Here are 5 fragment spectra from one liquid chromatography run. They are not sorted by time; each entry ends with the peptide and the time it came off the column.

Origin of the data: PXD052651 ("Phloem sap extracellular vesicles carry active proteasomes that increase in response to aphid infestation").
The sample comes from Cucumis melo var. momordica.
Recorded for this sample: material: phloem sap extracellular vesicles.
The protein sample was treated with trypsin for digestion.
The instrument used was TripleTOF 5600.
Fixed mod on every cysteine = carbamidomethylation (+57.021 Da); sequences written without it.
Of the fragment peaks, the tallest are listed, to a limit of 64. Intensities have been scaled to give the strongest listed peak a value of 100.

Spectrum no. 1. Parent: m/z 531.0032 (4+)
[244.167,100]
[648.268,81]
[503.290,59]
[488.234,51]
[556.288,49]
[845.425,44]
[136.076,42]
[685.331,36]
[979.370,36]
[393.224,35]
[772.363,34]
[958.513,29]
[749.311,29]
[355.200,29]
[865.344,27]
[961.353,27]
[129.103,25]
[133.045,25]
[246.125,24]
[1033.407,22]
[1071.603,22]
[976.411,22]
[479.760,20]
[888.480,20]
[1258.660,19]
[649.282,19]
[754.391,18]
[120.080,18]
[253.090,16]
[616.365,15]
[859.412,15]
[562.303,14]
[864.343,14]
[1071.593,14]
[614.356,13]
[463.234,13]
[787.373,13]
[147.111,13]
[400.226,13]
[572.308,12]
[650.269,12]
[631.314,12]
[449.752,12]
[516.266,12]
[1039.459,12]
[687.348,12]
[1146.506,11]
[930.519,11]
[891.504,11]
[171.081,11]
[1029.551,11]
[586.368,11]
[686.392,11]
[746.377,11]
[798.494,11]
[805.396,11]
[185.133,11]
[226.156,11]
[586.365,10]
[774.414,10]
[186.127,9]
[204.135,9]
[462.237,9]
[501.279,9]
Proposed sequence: RKDTICIALADDTCDEPK [98%]
Peak labels: 129.10 y1-H2O | 147.11 y1 | 226.16 y2-H2O | 244.17 y2 | 355.20 y3-H2O | 400.23 b3 | 479.76 b8^2+ | 488.23 y4 | 501.28 b4 | 586.37 a5 | 614.36 b5 | 648.27 y5 | 749.31 y6 | 864.34 y7 | 930.52 a8 | 958.51 b8 | 961.35 y8-H2O | 979.37 y8 | 1071.59 b9
Recorded at 25.2 min

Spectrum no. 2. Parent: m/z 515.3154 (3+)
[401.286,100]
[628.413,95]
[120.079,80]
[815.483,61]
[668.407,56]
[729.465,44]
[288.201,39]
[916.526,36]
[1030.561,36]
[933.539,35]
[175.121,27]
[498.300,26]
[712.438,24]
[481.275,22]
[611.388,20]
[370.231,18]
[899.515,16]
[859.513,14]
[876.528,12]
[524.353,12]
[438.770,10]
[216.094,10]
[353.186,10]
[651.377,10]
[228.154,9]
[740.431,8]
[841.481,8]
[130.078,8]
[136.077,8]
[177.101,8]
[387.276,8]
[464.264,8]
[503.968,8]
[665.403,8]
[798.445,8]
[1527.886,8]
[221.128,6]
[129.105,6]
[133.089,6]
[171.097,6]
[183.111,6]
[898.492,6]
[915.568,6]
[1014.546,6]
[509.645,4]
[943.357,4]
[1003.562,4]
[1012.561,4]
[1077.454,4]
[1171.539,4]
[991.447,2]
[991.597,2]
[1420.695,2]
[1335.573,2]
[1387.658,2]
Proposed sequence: KLQQLGFTNLLLR [99%]
Peak labels: 120.08 imm(F) | 175.12 y1 | 288.20 y2 | 401.29 y3 | 438.77 y7^2+ | 481.28 b4-NH3 | 498.30 b4 | 509.65 precursor-NH3^3+ | 611.39 b5 | 628.41 y5 | 651.38 b6-NH3 | 668.41 b6 | 712.44 y6-NH3 | 729.47 y6 | 798.45 b7-NH3 | 815.48 b7 | 859.51 y7-NH3 | 876.53 y7 | 899.52 b8-NH3 | 916.53 b8 | 933.54 y8 | 1012.56 b9-H2O | 1030.56 b9
Recorded at 37.6 min

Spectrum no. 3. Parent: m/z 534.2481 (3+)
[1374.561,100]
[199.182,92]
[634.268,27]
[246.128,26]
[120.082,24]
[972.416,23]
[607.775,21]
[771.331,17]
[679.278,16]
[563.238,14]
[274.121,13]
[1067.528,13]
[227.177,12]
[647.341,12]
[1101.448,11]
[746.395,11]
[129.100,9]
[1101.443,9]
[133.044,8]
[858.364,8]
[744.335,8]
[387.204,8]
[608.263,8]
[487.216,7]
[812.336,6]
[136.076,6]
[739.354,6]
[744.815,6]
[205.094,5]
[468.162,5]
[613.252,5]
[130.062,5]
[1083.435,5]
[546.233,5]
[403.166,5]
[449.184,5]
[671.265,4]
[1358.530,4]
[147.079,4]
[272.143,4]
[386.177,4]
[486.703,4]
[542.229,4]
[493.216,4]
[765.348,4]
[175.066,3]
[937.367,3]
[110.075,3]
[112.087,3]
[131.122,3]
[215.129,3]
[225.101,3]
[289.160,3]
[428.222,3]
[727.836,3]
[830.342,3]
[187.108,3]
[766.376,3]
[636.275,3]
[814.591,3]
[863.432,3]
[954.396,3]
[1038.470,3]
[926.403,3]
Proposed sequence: LICLENSHANCGGR [99%]
Peak labels: 112.09 imm(R-NH3) | 133.04 imm(C(cam)) | 199.18 a2 | 225.10 y4^2+ | 227.18 b2 | 246.13 int IC-CO | 274.12 int IC | 289.16 y3 | 387.20 b3 | 403.17 int CLE | 449.18 y4 | 486.70 y9^2+ | 542.23 y10-H2O^2+ | 563.24 y5 | 607.78 y11^2+ | 634.27 y6 | 679.28 y12-NH3^2+ | 744.34 y13^2+ | 771.33 y7 | 858.36 y8 | 954.40 y9-H2O | 972.42 y9 | 1083.44 y10-H2O | 1101.45 y10 | 1374.56 y12
Recorded at 20.6 min

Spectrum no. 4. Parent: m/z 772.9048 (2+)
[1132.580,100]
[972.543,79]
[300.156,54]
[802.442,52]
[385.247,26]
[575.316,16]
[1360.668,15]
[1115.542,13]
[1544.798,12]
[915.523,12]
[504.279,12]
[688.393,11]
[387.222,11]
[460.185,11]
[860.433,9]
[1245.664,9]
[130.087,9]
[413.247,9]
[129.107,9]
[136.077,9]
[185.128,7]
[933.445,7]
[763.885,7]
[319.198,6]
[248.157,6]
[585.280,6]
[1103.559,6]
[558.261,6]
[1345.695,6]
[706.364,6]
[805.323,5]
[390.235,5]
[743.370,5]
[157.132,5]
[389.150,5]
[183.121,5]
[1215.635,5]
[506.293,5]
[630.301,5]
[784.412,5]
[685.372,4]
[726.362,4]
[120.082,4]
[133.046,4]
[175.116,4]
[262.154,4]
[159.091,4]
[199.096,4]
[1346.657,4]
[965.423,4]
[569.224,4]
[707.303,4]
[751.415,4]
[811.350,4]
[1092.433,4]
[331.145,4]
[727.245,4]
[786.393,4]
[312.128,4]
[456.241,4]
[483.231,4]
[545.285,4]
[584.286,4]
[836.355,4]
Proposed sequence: LADICGINLANAATK [99%]
Peak labels: 130.09 y1-NH3 | 157.13 a2 | 185.13 b2 | 248.16 y2 | 300.16 b3 | 319.20 y3 | 331.15 int ICG | 385.25 a4 | 389.15 int DIC | 390.24 y4 | 413.25 b4 | 460.19 int ADIC | 504.28 y5 | 575.32 y6 | 630.30 b6 | 688.39 y7 | 743.37 b7 | 802.44 y8 | 915.52 y9 | 972.54 y10 | 1115.54 y11-NH3 | 1132.58 y11 | 1245.66 y12 | 1360.67 y13
Recorded at 31.6 min

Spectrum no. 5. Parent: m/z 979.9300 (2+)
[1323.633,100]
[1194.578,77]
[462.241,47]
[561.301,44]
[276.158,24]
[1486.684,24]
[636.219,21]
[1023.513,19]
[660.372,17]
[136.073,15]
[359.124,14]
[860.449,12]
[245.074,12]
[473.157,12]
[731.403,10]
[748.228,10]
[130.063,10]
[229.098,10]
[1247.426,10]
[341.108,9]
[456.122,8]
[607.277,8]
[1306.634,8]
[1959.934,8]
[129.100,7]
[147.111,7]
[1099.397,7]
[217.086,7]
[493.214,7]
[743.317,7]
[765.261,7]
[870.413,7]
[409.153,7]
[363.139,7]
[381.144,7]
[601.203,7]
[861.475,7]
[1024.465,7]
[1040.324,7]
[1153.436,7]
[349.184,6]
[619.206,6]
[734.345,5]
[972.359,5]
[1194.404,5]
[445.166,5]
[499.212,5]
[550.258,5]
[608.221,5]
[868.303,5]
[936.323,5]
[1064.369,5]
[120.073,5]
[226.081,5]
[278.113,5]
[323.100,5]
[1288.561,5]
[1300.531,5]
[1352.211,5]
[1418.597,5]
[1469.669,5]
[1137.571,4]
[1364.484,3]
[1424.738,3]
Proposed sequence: DENNYEGNYEAVVWEK [99%]
Peak labels: 129.10 y1-H2O | 136.07 imm(Y) | 147.11 y1 | 217.09 a2 | 245.07 b2 | 276.16 y2 | 278.11 int NY | 341.11 b3-H2O | 359.12 b3 | 445.17 a4 | 462.24 y3 | 473.16 b4 | 561.30 y4 | 619.21 b5-NH3 | 636.22 b5 | 660.37 y5 | 731.40 y6 | 748.23 b6-NH3 | 765.26 b6 | 860.45 y7 | 936.32 b8 | 1023.51 y8 | 1099.40 b9 | 1137.57 y9 | 1194.58 y10 | 1323.63 y11 | 1469.67 y12-NH3 | 1486.68 y12
Recorded at 29.8 min